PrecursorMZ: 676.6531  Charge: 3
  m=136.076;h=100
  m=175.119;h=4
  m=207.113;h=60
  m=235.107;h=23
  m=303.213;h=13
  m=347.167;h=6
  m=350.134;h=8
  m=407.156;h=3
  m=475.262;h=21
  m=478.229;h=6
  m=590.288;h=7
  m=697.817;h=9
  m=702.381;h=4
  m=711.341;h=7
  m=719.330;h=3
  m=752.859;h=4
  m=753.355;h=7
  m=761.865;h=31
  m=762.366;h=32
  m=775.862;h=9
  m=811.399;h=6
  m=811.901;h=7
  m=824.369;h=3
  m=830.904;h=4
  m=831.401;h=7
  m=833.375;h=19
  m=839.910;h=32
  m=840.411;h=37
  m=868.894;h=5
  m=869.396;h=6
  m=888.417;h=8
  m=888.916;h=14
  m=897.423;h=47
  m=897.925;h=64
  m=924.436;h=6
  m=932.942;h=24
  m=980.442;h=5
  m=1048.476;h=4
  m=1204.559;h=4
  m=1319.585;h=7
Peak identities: 303.213 [y2], 475.262 [y4], 590.288 [y5], 719.330 [y6], 833.375 [y7], 980.442 [y8], 711.341 [y12²⁺], 761.865 [y13²⁺], 811.399 [y14²⁺], 839.910 [y15²⁺], 897.423 [y16²⁺], 932.942 [y17²⁺], 235.107 [b2], 350.134 [b3], 407.156 [b4], 752.859 [y13-H2O²⁺], 753.355 [y13-NH3²⁺], 830.904 [y15-H2O²⁺], 831.401 [y15-NH3²⁺], 888.417 [y16-H2O²⁺], 888.916 [y16-NH3²⁺], 924.436 [y17-NH3²⁺], 207.113 [a2], 136.076 [immonium Y], 762.366 [y13²⁺ M+1], 811.901 [y14²⁺ M+1], 840.411 [y15²⁺ M+1], 897.925 [y16²⁺ M+1]
Candidate peptides: {"YADGVTGRVEFNEDGDRK": "99%"}
Modifications: none
Molecular formula: C85H130N26O32
Monoisotopic mass: 2026.9344 Da
Error: +1.5 ppm
Share of listed intensity explained: 90%
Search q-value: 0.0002
Protein match: Glutamate receptor ionotropic, NMDA 1 (Grin1, P35438)
Position in protein: 330-347
Taxon: Mus musculus

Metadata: Organism: Mus musculus. The peptides result from digestion with trypsin. MS instrument: LTQ | fragmentation: HCD.